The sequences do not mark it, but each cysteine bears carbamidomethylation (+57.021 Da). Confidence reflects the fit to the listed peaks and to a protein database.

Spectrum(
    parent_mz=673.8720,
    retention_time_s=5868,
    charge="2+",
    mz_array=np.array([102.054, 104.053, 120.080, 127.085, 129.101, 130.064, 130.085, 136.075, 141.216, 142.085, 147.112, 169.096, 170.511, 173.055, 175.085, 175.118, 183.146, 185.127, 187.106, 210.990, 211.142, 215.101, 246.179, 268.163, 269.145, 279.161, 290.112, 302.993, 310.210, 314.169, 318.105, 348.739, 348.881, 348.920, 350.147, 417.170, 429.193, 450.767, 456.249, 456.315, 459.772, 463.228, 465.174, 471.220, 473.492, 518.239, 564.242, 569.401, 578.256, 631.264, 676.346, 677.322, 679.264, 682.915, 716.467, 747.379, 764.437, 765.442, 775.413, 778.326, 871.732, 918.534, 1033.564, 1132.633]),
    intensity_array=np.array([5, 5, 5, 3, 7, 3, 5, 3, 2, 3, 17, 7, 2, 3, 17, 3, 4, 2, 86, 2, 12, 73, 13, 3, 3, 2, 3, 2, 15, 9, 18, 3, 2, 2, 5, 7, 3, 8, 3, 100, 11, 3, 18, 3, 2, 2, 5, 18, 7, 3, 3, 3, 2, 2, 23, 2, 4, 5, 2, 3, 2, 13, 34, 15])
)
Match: DVVDW(ox)FIPLVK (prob. 90%)
Chemical formula: C66H99N13O17; Calculated monoisotopic mass: 1345.7282 Da; Precursor error: +0.9 ppm; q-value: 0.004
Peak annotations:
mz,ion
456.32,y4
187.11,a2
215.10,b2
1033.56,y8
716.47,y6
318.11,int. DW(ox)
569.40,y5
465.17,int. DW(ox)F
147.11,y1
310.21,int. PLV
1132.63,y9
918.53,y7
246.18,y2
211.14,int. IP
459.77,y7++
314.17,b3
417.17,int. VDW(ox)
129.10,y1-H2O
578.26,int. DW(ox)FI
120.08,F immonium
564.24,int. VDW(ox)F
350.15,int. W(ox)F
130.09,y1-NH3
183.15,int. IP-CO
290.11,int. DW(ox)-CO
631.26,b5
429.19,b4
463.23,int. W(ox)FI

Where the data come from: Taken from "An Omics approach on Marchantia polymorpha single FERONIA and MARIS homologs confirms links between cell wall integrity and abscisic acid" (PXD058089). The sample comes from Marchantia polymorpha. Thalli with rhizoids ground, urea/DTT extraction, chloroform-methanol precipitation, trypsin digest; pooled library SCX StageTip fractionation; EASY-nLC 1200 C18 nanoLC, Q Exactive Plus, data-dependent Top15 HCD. Recorded for this sample: run type: fraction series; material: thallus with rhizoids; pooled conditions: Tak-1, Tak-2, Mpfer-1, Mpmri-1; extract: strong cation exchange fractionation; fraction: SCX fraction 7. The proteins had been digested by trypsin. Precursors were fragmented using HCD; instrument: Q Exactive Plus.